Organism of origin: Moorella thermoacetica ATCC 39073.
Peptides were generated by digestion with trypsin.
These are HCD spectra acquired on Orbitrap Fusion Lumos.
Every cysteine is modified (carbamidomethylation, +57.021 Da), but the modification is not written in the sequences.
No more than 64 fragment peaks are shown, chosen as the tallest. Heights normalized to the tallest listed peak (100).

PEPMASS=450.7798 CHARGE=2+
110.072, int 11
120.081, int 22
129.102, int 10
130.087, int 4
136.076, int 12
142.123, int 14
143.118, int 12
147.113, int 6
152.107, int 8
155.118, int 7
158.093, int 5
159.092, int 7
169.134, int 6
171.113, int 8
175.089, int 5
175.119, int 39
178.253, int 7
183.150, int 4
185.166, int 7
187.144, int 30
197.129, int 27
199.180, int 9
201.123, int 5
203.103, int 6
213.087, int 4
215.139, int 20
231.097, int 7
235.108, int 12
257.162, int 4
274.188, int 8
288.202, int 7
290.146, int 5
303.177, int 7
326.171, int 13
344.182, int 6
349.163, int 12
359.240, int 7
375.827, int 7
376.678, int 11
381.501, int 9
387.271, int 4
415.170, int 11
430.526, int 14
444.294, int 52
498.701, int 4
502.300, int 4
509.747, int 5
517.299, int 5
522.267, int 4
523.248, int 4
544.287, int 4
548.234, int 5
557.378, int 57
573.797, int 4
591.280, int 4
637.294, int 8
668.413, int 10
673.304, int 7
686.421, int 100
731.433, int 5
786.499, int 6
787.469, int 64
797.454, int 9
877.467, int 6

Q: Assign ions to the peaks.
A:
- y(1), 175.119
- y(2), 274.188
- y(3), 387.271
- y(4), 444.294
- y(5), 557.378
- y(6), 686.421
- y(7), 787.469
- b(2), 215.139
- b(3), 344.182
- y(1)-NH3, 158.093
- y(2)-NH3, 257.162
- y(6)-H2O, 668.413
- b(2)-H2O, 197.129
- b(3)-H2O, 326.171
- a(2), 187.144
- int. LG-CO, 143.118
- int. LG, 171.113
- int. TE-CO, 203.103
- int. TE-H2O, 213.087
- int. TE, 231.097

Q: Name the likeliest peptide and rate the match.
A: LTELGLVR
Estimated probability: 99%

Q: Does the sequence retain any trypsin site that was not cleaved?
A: No site was missed.

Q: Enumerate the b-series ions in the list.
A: b2 and b3.

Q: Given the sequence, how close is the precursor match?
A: Calculated m/z 450.7793 implies an error of +1.1 ppm.